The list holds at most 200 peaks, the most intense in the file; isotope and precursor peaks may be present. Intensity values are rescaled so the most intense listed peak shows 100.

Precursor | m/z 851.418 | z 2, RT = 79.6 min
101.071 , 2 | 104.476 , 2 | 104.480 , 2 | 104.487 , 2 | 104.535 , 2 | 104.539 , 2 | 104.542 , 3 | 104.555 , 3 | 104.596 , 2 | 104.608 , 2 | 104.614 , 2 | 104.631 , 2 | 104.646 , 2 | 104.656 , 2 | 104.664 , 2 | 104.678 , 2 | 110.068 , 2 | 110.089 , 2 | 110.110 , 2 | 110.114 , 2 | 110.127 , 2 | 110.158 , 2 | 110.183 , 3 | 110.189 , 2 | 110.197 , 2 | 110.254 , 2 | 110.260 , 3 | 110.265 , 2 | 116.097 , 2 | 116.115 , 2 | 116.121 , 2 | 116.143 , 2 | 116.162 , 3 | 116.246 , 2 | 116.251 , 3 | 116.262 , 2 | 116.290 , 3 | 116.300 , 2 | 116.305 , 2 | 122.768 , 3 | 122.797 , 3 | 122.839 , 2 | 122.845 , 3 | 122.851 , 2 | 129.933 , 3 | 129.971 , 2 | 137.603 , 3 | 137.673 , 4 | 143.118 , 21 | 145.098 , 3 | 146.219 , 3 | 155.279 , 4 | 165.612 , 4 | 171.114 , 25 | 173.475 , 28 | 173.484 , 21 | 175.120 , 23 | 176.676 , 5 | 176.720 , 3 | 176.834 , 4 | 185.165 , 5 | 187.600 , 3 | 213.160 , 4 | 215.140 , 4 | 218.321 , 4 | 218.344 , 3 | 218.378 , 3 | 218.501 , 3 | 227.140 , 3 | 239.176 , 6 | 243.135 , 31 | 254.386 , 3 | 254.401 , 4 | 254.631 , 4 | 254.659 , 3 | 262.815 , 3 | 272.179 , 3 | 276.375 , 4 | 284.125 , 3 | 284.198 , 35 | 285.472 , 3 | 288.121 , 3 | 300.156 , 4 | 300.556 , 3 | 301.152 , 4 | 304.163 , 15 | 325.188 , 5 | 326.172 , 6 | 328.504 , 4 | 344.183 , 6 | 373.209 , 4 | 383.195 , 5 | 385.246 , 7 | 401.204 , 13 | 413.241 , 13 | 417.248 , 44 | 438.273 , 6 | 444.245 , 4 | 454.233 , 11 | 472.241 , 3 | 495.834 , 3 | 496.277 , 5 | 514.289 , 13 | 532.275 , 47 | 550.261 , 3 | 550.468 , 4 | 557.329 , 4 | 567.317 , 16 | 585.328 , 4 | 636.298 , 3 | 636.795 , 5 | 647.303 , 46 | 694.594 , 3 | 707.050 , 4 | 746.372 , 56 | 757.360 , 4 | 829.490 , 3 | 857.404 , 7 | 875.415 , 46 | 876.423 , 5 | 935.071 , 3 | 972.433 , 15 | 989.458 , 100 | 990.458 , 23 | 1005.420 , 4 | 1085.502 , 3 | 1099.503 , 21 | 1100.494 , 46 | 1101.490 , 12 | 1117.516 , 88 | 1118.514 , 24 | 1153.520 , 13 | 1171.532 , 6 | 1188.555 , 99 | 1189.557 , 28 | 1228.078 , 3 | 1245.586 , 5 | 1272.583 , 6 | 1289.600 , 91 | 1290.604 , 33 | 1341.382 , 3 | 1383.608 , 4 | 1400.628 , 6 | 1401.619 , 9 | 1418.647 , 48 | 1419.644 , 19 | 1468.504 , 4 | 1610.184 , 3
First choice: GLIETAQNEVDDIER
ID confidence: 99%
Lower-ranked matches: n/a
Share of listed intensity explained: 76%
Backbone bonds with an ion: 13 of 14
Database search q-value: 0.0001
Order not fixed by the main ion series: G1-L2
Annotation: 989.458 y8, 1188.555 y10, 1289.600 y11, 1117.516 y9, 746.372 y6, 1418.647 y12, 532.275 y4, 647.303 y5, 875.415 y7, 1100.494 y9-NH3, 417.248 y3, 284.198 b3, 1290.604 y11 13C, 243.135 internal IE, 1189.557 y10 13C, 171.114 b2, 1118.514 y9 13C, 990.458 y8 13C, 175.120 y1, 1099.503 y9-H2O, 143.118 a2, 1419.644 y12 13C, 567.317 b6-H2O, 304.163 y2, 972.433 y8-NH3, 413.241 b4, 514.289 b5, 1101.490 y9-NH3 13C, 1401.619 y12-NH3, 857.404 y7-H2O, 385.246 a4, 326.172 internal IET-H2O, 1171.532 y10-NH3, 1272.583 y11-NH3, 1400.628 y12-H2O, 344.183 internal IET, 876.423 y7 13C, 496.277 b5-H2O, 636.795 y11-NH3++, 585.328 b6, 557.329 a6, 757.360 y13-H2O++, 215.140 internal IE-CO, 301.152 internal TAQ, 550.261 y9-H2O++, 636.298 y11-H2O++, 101.071 immonium Q

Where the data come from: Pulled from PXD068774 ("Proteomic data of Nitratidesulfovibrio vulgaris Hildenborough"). Species sampled: Nitratidesulfovibrio vulgaris str. Hildenborough. Conditions of this sample: strain: Hildenborough DSM 644; material: whole cell pellet; treatment: no sulfamethoxazole; dose: 0 µM; medium: hydrogen, acetate, sulfate; time: day 31, late stationary phase; extract: tryptic digest of crude extract. Proteolytic enzyme: trypsin. Instrument = Orbitrap Fusion; fragmentation = HCD.